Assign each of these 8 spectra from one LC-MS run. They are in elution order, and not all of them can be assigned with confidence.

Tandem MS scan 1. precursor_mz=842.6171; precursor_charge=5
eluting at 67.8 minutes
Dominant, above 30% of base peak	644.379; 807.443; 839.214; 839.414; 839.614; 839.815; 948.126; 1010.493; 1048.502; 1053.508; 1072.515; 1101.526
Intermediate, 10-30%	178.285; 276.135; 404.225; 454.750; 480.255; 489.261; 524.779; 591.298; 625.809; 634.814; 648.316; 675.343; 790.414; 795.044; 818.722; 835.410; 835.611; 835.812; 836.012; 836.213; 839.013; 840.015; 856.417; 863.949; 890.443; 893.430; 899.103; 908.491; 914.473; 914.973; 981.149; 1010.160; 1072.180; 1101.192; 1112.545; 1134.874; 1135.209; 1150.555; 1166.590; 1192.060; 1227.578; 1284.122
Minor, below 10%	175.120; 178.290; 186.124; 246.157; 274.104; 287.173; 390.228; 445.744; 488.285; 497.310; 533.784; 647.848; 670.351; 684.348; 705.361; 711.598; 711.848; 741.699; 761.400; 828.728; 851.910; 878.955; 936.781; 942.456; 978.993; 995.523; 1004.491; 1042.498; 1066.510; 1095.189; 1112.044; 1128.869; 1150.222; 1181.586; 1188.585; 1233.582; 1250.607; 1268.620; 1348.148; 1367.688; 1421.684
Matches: {"TGKPIFYTSADSVFQIAC[Carbamidomethyl]HEETFGLDKLYELC[Carbamidomethyl]EIAR": "99%"}
Bonds covered: 29 of 35 | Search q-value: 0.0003 | Species: Escherichia coli
Explained peaks: 175.120 -> y1+, 186.124 -> internal GK, 246.157 -> y2+, 274.104 -> internal SAD, 276.135 -> internal FQ, 287.173 -> b3+, 404.225 -> b7++, 445.744 -> b8-H2O++, 454.750 -> b8++, 488.285 -> y4+, 489.261 -> b9-H2O++, 497.310 -> b5+, 524.779 -> b10-H2O++, 533.784 -> b10++, 591.298 -> b11++, 625.809 -> b12-H2O++, 634.814 -> b12++, 644.379 -> b6+, 647.848 -> y10++, 648.316 -> y5+, 675.343 -> b13-H2O++, 684.348 -> b13++, 705.361 -> y11++, 741.699 -> y18+++, 761.400 -> y6+, 790.414 -> y13++, 795.044 -> y19+++, 807.443 -> b7+, 818.722 -> y20+++, 839.013 -> p-H2O^5, 839.214 -> p-NH3^5, 839.414 -> p-NH3^5 isotope, 839.614 -> p-NH3^5 2nd isotope, 839.815 -> p-NH3^5 3rd isotope, 856.417 -> y21+++, 863.949 -> y14++, 890.443 -> y7+, 899.103 -> y22+++, 908.491 -> b8+, 914.473 -> y15++, 914.973 -> y15++ isotope, 948.126 -> y23+++, 978.993 -> y16++, 981.149 -> y24+++, 995.523 -> b9+, 1010.160 -> y25+++, 1010.493 -> y25+++ isotope, 1048.502 -> y26+++, 1053.508 -> y8+, 1072.180 -> y27+++, 1072.515 -> y27+++ isotope, 1101.192 -> y28+++, 1101.526 -> y28+++ isotope, 1112.044 -> y18++, 1112.545 -> y18++ isotope, 1134.874 -> y29+++, 1135.209 -> y29+++ isotope, 1150.222 -> b30+++, 1150.555 -> b30+++ isotope, 1166.590 -> y9+, 1181.586 -> b11+, 1192.060 -> y19++, 1227.578 -> y20++, 1233.582 -> b22-NH3++, 1250.607 -> b12-H2O+, 1268.620 -> b12+, 1284.122 -> y21++, 1348.148 -> y22++, 1367.688 -> b13+, 1421.684 -> y23++

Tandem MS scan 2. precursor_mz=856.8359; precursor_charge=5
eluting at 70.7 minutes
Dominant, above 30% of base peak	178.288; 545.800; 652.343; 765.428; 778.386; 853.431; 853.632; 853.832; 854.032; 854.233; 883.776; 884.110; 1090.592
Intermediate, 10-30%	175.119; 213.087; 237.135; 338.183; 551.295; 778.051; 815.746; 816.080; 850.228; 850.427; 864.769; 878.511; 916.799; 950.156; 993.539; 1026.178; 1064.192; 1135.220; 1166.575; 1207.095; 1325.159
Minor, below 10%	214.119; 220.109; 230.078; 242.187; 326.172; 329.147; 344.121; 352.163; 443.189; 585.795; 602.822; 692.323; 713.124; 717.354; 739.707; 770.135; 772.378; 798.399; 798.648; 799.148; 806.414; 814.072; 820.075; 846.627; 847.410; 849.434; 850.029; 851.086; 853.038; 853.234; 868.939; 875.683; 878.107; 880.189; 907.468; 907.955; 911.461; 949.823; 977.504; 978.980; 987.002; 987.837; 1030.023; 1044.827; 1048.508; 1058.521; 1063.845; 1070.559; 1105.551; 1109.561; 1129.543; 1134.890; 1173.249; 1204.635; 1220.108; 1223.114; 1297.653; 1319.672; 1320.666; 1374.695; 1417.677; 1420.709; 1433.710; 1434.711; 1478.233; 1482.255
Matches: {"VHDLDGNLIFAHNLDRDIASDLFGVVNDNPDIITNVYR": "99%"}
Bonds covered: 21 of 37 | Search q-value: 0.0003 | Species: Escherichia coli
Explained peaks: 175.119 -> y1+, 213.087 -> internal PD, 214.119 -> internal VN, 230.078 -> internal ND, 237.135 -> b2+, 326.172 -> internal PDI, 329.147 -> internal VND, 338.183 -> y2+, 344.121 -> internal NDN, 352.163 -> b3+, 443.189 -> internal VNDN, 545.800 -> y9++, 551.295 -> y4+, 602.822 -> y10++, 652.343 -> y5+, 717.354 -> y12++, 739.707 -> b20+++, 765.428 -> y6+, 778.051 -> b21+++, 778.386 -> b21+++ isotope, 815.746 -> b22+++, 816.080 -> b22+++ isotope, 853.234 -> p-H2O^5, 853.431 -> p-NH3^5, 853.632 -> p-NH3^5 isotope, 853.832 -> p-NH3^5 2nd isotope, 854.032 -> p-NH3^5 3rd isotope, 864.769 -> b23+++, 878.511 -> y7+, 883.776 -> b24+++, 884.110 -> b24+++ isotope, 916.799 -> b25+++, 949.823 -> b26+++, 977.504 -> b9+, 987.837 -> b27+++, 993.539 -> y8+, 1026.178 -> b28+++, 1030.023 -> b18++, 1064.192 -> b29+++, 1090.592 -> y9+, 1134.890 -> b31+++, 1135.220 -> b31+++ isotope, 1166.575 -> b21++, 1204.635 -> y10+, 1223.114 -> b22++, 1319.672 -> y11+, 1320.666 -> y11+ isotope, 1325.159 -> b24++, 1374.695 -> b25++, 1433.710 -> y12+, 1434.711 -> y12+ isotope

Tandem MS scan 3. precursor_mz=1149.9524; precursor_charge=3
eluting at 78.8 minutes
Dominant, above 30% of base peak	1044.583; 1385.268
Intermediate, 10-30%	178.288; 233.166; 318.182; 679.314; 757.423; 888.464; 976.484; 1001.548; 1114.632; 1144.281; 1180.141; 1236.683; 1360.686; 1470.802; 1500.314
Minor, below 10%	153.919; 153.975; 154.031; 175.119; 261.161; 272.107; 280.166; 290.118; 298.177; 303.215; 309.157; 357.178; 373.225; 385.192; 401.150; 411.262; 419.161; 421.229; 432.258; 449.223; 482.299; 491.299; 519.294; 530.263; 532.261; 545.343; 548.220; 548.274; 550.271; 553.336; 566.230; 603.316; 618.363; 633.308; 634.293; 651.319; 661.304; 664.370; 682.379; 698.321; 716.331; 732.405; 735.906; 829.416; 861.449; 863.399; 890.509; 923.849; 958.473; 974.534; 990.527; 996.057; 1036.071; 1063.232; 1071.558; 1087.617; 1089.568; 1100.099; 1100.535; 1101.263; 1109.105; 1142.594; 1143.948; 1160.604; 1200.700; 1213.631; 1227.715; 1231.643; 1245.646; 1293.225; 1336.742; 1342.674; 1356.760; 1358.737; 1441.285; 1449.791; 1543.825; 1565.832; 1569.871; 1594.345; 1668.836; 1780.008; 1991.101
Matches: {"FIGMTEPSIIAAEPPNPLVNELIIMPDIEKR": "99%"}
Bonds covered: 26 of 30 | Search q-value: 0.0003 | Species: Escherichia coli
Explained peaks: 175.119 -> y1+, 233.166 -> a2+, 261.161 -> b2+, 272.107 -> internal GMT-H2O, 280.166 -> internal PSI-H2O, 290.118 -> internal GMT, 298.177 -> internal PSI, 303.215 -> y2+, 309.157 -> internal PPN, 318.182 -> b3+, 357.178 -> internal NEL, 411.262 -> internal PSII, 419.161 -> internal GMTE, 421.229 -> a4+, 432.258 -> y3+, 449.223 -> b4+, 482.299 -> internal PSIIA, 519.294 -> internal PPNPL, 532.261 -> b5-H2O+, 545.343 -> y4+, 550.271 -> b5+, 553.336 -> internal PSIIAA, 618.363 -> internal PPNPLV, 651.319 -> a6+, 661.304 -> b6-H2O+, 679.314 -> b6+, 735.906 -> y12++, 757.423 -> y6+, 863.399 -> b8+, 888.464 -> y7+, 890.509 -> y15++, 958.473 -> b9-H2O+, 976.484 -> b9+, 996.057 -> y17++, 1001.548 -> y8+, 1036.071 -> y18-NH3++, 1044.583 -> y18++, 1063.232 -> y29+++, 1071.558 -> b10-H2O+, 1089.568 -> b10+, 1100.099 -> y19-H2O++, 1109.105 -> y19++, 1114.632 -> y9+, 1142.594 -> b11-H2O+, 1143.948 -> p-H2O+++, 1144.281 -> p-NH3+++, 1160.604 -> b11+, 1180.141 -> y21++, 1213.631 -> b12-H2O+, 1227.715 -> y10+, 1231.643 -> b12+, 1236.683 -> y22++, 1293.225 -> y23++, 1336.742 -> y24++, 1342.674 -> b13-H2O+, 1356.760 -> y11+, 1360.686 -> b13+, 1385.268 -> y25++, 1441.285 -> y26-NH3++, 1449.791 -> y26++, 1470.802 -> y12+, 1500.314 -> y27++, 1565.832 -> y28++, 1569.871 -> y13+, 1594.345 -> y29++, 1668.836 -> b16+, 1780.008 -> y15+, 1991.101 -> y17+

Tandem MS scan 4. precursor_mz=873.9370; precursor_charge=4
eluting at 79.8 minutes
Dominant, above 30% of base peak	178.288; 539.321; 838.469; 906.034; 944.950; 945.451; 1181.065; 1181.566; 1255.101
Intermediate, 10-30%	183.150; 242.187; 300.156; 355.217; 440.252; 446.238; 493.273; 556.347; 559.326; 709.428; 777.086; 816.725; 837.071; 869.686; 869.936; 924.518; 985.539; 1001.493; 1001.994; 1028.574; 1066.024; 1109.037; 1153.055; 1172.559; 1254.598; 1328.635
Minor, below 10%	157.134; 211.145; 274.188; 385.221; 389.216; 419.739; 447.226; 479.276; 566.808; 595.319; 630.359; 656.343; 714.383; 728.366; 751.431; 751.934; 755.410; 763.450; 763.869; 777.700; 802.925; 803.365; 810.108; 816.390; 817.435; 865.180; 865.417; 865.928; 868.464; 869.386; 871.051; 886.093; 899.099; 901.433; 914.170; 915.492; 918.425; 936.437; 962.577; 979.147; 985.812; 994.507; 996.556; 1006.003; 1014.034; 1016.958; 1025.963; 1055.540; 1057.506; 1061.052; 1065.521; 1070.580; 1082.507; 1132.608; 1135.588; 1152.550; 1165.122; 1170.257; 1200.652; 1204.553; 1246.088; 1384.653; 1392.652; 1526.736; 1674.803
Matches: {"VDWPAHSAMSSHDALMVASGITTVLDAVAIGDVR": "90%"}
Bonds covered: 11 of 33 | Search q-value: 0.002 | Species: Escherichia coli
Explained peaks: 274.188 -> y2+, 389.216 -> y3+, 446.238 -> y4+, 559.326 -> y5+, 630.359 -> y6+, 803.365 -> b15++, 869.686 -> p-NH3++++, 869.936 -> p-NH3++++ isotope, 915.492 -> y9+, 918.425 -> b17++, 1016.958 -> b20-H2O++, 1025.963 -> b20++, 1028.574 -> y10+, 1082.507 -> b21++

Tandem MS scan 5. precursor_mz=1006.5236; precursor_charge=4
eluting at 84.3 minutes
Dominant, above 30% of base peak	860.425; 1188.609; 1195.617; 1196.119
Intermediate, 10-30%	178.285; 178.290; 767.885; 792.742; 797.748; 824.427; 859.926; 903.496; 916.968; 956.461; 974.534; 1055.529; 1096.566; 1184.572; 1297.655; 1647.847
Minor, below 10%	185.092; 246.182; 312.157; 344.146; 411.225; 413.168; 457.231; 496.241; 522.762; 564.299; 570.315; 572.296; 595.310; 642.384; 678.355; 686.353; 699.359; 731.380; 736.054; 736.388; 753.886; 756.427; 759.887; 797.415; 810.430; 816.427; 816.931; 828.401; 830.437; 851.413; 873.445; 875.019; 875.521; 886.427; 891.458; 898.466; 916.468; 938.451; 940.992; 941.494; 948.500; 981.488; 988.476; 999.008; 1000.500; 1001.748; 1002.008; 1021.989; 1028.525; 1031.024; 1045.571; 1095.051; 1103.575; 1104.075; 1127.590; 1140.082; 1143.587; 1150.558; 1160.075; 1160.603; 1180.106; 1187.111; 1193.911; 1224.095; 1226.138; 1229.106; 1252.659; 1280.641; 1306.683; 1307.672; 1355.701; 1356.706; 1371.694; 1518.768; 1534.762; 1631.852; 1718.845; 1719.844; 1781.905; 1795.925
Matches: {"NKGVQAM[Oxidation]LDAVIDYLPSPVDVPAINGILDDGKDTPAER": "90%"}
Bonds covered: 12 of 37 | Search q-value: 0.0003 | Species: Escherichia coli
Explained peaks: 312.157 -> internal PVD, 344.146 -> internal LDD, 411.225 -> internal PVDV, 457.231 -> internal ILDD, 496.241 -> internal PSPVD, 522.762 -> b10++, 572.296 -> b11++, 595.310 -> internal PSPVDV, 686.353 -> b13++, 731.380 -> y21+++, 767.885 -> b14++, 792.742 -> y23+++, 816.427 -> y7+, 824.427 -> b15++, 830.437 -> y24+++, 873.445 -> y8+, 891.458 -> y17++, 916.468 -> b17++, 916.968 -> b17++ isotope, 940.992 -> y18++, 941.494 -> y18++ isotope, 956.461 -> b9-NH3+, 988.476 -> y9+, 1002.008 -> p-H2O++++, 1096.566 -> y21++, 1140.082 -> y22++, 1143.587 -> b11+, 1180.106 -> y23-NH3++, 1188.609 -> y23++, 1371.694 -> b13+, 1534.762 -> b14+, 1647.847 -> b15+, 1781.905 -> y17+

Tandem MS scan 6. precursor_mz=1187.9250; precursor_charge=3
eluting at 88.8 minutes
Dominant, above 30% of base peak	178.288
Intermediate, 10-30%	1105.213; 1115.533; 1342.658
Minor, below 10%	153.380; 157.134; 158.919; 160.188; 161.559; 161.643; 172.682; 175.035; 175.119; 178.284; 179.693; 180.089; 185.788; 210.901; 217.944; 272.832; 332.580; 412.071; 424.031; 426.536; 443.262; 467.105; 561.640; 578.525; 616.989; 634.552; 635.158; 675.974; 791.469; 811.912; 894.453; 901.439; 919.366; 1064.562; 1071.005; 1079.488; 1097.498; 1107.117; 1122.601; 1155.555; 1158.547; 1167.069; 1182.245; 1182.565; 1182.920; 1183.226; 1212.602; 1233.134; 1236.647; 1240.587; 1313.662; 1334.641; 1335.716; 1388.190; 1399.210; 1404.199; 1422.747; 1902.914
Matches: {"EHC[Carbamidomethyl]DELISIPMAGSVSSLNVSVATGIC[Carbamidomethyl]LFEAVR": "60%"}
Explained peaks: 175.119 -> y1+, 894.453 -> y7+, 1064.562 -> y9+, 1079.488 -> b9-H2O+, 1097.498 -> b9+, 1182.245 -> p-NH3+++, 1233.134 -> y24++, 1236.647 -> y11+, 1240.587 -> b24-H2O++, 1335.716 -> y12+, 1422.747 -> y13+

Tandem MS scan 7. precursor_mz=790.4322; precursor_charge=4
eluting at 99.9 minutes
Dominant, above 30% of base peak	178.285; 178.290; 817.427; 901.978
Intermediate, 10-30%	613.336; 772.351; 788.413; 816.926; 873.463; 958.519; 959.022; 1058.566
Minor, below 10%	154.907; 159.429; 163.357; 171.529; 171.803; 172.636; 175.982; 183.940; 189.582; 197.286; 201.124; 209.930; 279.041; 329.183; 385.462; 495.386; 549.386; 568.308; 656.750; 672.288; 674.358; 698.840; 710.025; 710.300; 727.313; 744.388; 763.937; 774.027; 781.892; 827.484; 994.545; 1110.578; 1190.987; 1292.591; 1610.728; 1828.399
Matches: {"TNLASVILQMTALGLGDIAAFPFVEAPDKR": "90%"}
Bonds covered: 8 of 29 | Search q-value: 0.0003 | Species: Escherichia coli
Explained peaks: 329.183 -> b3+, 568.308 -> b6-H2O+, 674.358 -> y12++, 788.413 -> y14++, 816.926 -> y15++, 817.427 -> y15++ isotope, 873.463 -> y16++, 901.978 -> y17++, 958.519 -> y18++, 959.022 -> y18++ isotope, 1058.566 -> y9+

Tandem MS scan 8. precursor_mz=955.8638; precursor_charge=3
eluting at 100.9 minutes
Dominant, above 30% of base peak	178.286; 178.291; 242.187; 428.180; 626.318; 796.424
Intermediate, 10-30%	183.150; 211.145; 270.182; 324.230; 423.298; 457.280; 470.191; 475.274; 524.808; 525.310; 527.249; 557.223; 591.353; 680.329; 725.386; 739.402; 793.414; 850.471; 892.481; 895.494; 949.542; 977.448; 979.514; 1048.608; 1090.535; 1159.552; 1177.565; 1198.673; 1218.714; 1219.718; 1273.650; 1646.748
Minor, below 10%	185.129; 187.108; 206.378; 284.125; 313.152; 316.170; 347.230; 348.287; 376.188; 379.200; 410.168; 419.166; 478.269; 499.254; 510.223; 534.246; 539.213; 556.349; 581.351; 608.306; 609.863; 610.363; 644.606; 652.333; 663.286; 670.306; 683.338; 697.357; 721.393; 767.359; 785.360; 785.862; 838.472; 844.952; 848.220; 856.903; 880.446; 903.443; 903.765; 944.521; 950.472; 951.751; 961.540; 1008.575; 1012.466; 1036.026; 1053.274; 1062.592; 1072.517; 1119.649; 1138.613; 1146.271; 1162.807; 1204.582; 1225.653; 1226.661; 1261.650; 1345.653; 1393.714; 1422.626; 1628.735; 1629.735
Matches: {"[Gln->pyro-Glu]-QPVAVIVTSGTAVANLYPALIEAGLTGEK": "60%", "GVKIAILTNSLAANDVAVVHAGYARWR": "10%"}
The evidence is split between these peptides.
Explained peaks (top candidate): 379.200 -> b4+, 478.269 -> b5+, 591.353 -> b6+, 1198.673 -> y12+

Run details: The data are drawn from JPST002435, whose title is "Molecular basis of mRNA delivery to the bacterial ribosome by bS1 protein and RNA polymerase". Sample source (organism): Escherichia coli. Experimental condition: fraction: peptide SEC fraction 5. Digestion was done with trypsin. The mass spectrometer used was Orbitrap Fusion Lumos, with HCD as the fragmentation method.